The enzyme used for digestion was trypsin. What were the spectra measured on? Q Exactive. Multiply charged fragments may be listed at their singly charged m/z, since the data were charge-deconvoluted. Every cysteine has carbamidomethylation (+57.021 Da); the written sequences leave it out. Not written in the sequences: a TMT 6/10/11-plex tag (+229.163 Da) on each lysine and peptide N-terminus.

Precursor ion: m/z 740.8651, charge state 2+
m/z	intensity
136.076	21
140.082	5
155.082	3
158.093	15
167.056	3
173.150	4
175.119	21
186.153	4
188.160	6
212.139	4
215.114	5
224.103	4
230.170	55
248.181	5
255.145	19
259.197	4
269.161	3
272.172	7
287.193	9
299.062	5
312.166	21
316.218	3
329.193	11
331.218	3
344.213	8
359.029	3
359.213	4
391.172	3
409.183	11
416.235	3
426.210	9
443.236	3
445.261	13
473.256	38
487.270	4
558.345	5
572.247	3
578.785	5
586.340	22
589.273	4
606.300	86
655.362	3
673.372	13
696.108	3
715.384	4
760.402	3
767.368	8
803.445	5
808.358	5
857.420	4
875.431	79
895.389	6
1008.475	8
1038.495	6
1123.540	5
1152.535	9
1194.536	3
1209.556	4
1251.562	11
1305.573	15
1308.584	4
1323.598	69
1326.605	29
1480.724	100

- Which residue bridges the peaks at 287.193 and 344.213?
  They sit 57.020 apart, and that matches glycine (G) (residue mass 57.021).

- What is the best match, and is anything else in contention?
  GGELSSDYNGPR (confidence 0.99)

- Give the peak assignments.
  immonium Y at 136.076 | internal GP at 155.082 | y(1)-NH3+ at 158.093 | y(1)+ at 175.119 | tag ion at 230.170 | y(2)-NH3+ at 255.145 | a(1)+ at 259.197 | y(2)+ at 272.172 | b(1)+ at 287.193 | y(3)-NH3+ at 312.166 | a(2)+ at 316.218 | y(3)+ at 329.193 | b(2)+ at 344.213 | y(4)-NH3+ at 426.210 | y(4)+ at 443.236 | a(3)+ at 445.261 | b(3)+ at 473.256 | a(4)+ at 558.345 | b(4)+ at 586.340 | y(5)-NH3+ at 589.273 | y(5)+ at 606.300 | b(5)-H2O+ at 655.362 | b(5)+ at 673.372 | b(6)+ at 760.402 | y(7)+ at 808.358 | b(7)-H2O+ at 857.420 | b(7)+ at 875.431 | y(8)+ at 895.389 | y(9)+ at 1008.475 | b(8)+ at 1038.495 | b(9)+ at 1152.535 | y(11)+ at 1194.536 | b(10)+ at 1209.556 | precursor+ at 1480.724